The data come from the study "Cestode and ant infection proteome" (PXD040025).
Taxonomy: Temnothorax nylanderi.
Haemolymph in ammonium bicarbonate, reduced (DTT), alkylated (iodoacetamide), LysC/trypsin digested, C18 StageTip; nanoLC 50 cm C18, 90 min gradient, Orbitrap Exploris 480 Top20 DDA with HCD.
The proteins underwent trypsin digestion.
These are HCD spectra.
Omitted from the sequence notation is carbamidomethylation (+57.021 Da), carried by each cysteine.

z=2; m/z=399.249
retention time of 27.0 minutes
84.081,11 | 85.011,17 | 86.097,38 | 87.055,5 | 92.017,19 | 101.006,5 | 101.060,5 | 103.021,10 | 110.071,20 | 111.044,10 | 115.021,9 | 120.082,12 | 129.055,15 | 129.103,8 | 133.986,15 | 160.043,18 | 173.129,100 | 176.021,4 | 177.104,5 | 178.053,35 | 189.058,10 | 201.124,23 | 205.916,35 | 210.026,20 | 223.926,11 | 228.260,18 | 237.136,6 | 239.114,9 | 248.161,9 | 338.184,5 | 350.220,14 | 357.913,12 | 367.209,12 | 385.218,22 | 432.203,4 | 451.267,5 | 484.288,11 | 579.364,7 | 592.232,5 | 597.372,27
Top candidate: SLLVHTK
Chance of being right: 90%
Modifications: none
Molecular formula: C36H64N10O10
Calculated monoisotopic mass: 796.4807 Da
Backbone bonds with an ion: 4 of 6
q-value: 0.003
Residues whose order the peaks leave open: S1-L2, T6-K7
Peak labels:
84.081,11 <imm K-NH3> | 85.011,17 <?> | 86.097,38 <imm L/I> | 87.055,5 <?> | 92.017,19 <?> | 101.006,5 <?> | 101.060,5 <?> | 103.021,10 <?> | 110.071,20 <imm H> | 111.044,10 <?> | 115.021,9 <?> | 120.082,12 <?> | 129.055,15 <?> | 129.103,8 <y_1-H2O> | 133.986,15 <?> | 160.043,18 <?> | 173.129,100 <a_2> | 176.021,4 <?> | 177.104,5 <?> | 178.053,35 <?> | 189.058,10 <?> | 201.124,23 <b_2> | 205.916,35 <?> | 210.026,20 <?> | 223.926,11 <?> | 228.260,18 <?> | 237.136,6 <int VH> | 239.114,9 <int HT> | 248.161,9 <y_2> | 338.184,5 <int VHT> | 350.220,14 <int LVH> | 357.913,12 <?> | 367.209,12 <y_3-H2O> | 385.218,22 <y_3> | 432.203,4 <?> | 451.267,5 <int LVHT> | 484.288,11 <y_4> | 579.364,7 <y_5-H2O> | 592.232,5 <?> | 597.372,27 <y_5>